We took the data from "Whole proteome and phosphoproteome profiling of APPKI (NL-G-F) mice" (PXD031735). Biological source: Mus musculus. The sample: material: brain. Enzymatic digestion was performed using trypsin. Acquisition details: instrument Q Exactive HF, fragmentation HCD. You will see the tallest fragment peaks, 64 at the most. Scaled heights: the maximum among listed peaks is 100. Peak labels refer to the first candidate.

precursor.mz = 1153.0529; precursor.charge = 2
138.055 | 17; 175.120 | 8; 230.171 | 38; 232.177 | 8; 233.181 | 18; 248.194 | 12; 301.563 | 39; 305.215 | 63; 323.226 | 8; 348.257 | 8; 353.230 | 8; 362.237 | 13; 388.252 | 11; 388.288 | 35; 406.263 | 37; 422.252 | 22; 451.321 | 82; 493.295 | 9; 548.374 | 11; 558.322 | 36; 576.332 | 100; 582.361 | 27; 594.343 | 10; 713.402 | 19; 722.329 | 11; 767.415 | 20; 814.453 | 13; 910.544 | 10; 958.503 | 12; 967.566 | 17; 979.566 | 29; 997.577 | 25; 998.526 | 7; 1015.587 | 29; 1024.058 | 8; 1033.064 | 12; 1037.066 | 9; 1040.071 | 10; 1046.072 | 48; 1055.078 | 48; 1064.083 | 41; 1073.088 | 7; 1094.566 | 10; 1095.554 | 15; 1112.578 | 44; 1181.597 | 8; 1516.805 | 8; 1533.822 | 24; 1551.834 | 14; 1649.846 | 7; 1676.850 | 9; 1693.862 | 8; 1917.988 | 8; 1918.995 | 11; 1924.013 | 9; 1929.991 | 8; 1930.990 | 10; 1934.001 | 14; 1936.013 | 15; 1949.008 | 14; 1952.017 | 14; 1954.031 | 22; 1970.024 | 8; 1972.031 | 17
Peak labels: b3-H3PO4 576.332 | y1 451.321 | cleaved tag 305.215 | y8 1112.578 | b1 406.263 | y2 582.361 | y12-H3PO4 1533.822 | y12-H3PO4^2 767.415 | y3 713.402 | b7-H3PO4 1095.554 | y4 814.453 | y6 958.503 | y8-H2O 1094.566 | b2 493.295 | y9-H3PO4 1181.597 | int(PVR) 353.230
Leading candidate: (tmtpro)-TST(ph)PVRS(ph)PGGSTMMK(tmtpro)
How sure: confident, 98%
Mods: a TMTpro tag on the N-terminus, phosphorylation on T3, phosphorylation on S7 and a TMTpro tag on K15; Molecular formula: C78[13C]14H161N21[15N]4O34P2S2; Protein: Paralemmin-1 (Palm, Q9Z0P4); Taxon: Mus musculus; Observed mass: 2304.091 Da; Order not shown by the fragments: T3-S7, P8-G9, G10-S11